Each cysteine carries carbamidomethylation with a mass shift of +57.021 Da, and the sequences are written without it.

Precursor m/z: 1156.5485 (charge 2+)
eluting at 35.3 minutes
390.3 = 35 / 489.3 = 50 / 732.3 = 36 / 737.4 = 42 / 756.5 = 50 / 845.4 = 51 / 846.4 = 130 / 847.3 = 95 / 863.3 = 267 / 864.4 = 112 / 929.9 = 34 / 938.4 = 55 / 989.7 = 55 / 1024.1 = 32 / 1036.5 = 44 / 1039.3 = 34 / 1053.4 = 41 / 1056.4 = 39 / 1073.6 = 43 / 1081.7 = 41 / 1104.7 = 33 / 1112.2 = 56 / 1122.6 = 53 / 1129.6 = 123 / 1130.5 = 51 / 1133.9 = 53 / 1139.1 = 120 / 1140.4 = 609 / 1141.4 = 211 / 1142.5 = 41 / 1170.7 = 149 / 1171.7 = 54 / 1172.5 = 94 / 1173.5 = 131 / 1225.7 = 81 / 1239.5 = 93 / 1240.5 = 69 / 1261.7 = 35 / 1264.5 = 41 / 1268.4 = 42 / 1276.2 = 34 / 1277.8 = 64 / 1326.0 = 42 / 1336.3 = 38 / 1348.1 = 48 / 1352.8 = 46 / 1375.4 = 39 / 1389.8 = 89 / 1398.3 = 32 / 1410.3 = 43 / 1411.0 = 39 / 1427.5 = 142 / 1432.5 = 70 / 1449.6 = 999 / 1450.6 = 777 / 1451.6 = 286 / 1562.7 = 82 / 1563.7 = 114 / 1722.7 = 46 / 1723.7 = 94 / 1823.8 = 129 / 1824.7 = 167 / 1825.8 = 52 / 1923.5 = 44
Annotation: 390.3 is b3+, 489.3 is b4+, 732.3 is b6-H2O+, 845.4 is b7-H2O+, 846.4 is b7-NH3+, 863.3 is b7+, 864.4 is b7+ 13C, 938.4 is y7+, 1036.5 is y8-NH3+, 1053.4 is y8+, 1056.4 is b9-NH3+, 1073.6 is b9+, 1140.4 is y9+, 1141.4 is y9+ 13C, 1172.5 is b10+, 1239.5 is y10+, 1240.5 is y10+ 13C, 1449.6 is y12+, 1450.6 is y12+ 13C, 1562.7 is y13+, 1722.7 is y14+, 1823.8 is y15+, 1824.7 is y15+ 13C
Likeliest peptide: NQFVTCIPLVSDNEEDLYR - confident
Molecular formula: C100H154N26O35S; Calculated mass: 2311.0791 Da; Precursor mass error: +1.5 ppm; Intensity explained: 60%; Cleavages seen: 9 of 18; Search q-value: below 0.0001

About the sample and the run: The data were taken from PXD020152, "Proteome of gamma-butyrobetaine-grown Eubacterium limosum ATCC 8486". Organism: Eubacterium limosum. The sample: strain: ATCC 8486; genome: CP019962.1; material: cells; treatment: gamma-butyrobetaine as growth substrate; dose: 50 mM; medium: defined anaerobic low salt medium. Protein cleavage by trypsin. Acquisition instrument: Orbitrap Fusion. Low-resolution MS/MS; allow 0.5 m/z on fragment masses.